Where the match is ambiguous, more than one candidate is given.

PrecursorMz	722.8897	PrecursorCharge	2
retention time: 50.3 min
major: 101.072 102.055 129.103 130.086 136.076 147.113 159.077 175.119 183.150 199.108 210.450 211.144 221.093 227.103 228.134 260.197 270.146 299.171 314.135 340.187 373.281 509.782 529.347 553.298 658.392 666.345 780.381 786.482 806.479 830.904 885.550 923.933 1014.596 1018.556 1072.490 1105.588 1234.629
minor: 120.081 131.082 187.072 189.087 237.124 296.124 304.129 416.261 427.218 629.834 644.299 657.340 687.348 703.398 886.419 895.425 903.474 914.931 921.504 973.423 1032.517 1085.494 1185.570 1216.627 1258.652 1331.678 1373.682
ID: LPESPDGNYVLLK, probability 0.99
Mods: none | Mass error: +2.7 ppm | Matched intensity: 63% | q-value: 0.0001 | Cleavage: one end was not made by the enzyme
Fragment annotation: 102.055 [immonium E] | 129.103 [y1-H2O] | 130.086 [y1-NH3] | 136.076 [immonium Y] | 147.113 [y1] | 183.150 [a2] | 199.108 [int. PE-CO] | 211.144 [b2] | 227.103 [int. PE] | 260.197 [y2] | 296.124 [int. PES-H2O] | 314.135 [int. PES] | 340.187 [b3] | 373.281 [y3] | 427.218 [b4] | 509.782 [y9++] | 553.298 [y10++] | 657.340 [y12-H2O++] | 666.345 [y12++] | 806.479 [y7] | 921.504 [y8] | 973.423 [b9] | 1018.556 [y9] | 1072.490 [b10] | 1105.588 [y10] | 1185.570 [b11] | 1216.627 [y11-H2O] | 1234.629 [y11] | 1331.678 [y12]

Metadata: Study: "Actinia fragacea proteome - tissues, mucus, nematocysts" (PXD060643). Organism(s): Actinia fragacea. Sample conditions: extract: SDT buffer protein extract, trypsin digest. Proteolysis was carried out with trypsin. Which instrument and fragmentation? Q Exactive HF and HCD.